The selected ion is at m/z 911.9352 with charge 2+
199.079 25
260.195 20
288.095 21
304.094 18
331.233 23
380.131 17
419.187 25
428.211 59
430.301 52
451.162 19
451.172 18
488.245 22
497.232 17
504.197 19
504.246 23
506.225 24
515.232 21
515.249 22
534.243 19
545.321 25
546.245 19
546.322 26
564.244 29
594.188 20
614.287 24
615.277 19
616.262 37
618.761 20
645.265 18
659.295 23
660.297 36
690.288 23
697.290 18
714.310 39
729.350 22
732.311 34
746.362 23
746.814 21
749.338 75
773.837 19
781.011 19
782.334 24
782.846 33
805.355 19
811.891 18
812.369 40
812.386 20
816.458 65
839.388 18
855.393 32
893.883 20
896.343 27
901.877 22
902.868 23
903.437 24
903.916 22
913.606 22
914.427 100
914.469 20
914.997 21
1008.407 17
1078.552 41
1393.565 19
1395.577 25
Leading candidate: LSMSYYFDRDDVALK
Reliability: very high, 99%
Mods: none; Molecular formula: C82H123N19O26S; Error: -2.7 ppm; Bonds covered: 9 of 14; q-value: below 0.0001; Protein match: Ferritin heavy chain (FTH1, P02794); Protein's organism: Homo sapiens; Precursor neutral mass: 1821.856 Da
Fragment annotation:
260.20: y2
331.23: y3
430.30: y4
545.32: y5
564.24: b5-H2O
697.29: b11 2+
746.36: y12 2+
746.81: b12 2+
773.84: b13-NH3 2+
782.33: b13 2+
811.89: y13 2+
812.39: y13 2+ isotope
816.46: y7
855.39: y14 2+
903.44: parent-NH3 2+
914.47: y8-NH3
1078.55: y9
1393.57: b11

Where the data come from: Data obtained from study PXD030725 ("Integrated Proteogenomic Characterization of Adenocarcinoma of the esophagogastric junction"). The sample comes from Homo sapiens. Conditions of this sample: material: esophagogastric junction tissue. Digestion was done with trypsin. The data come from autoflex.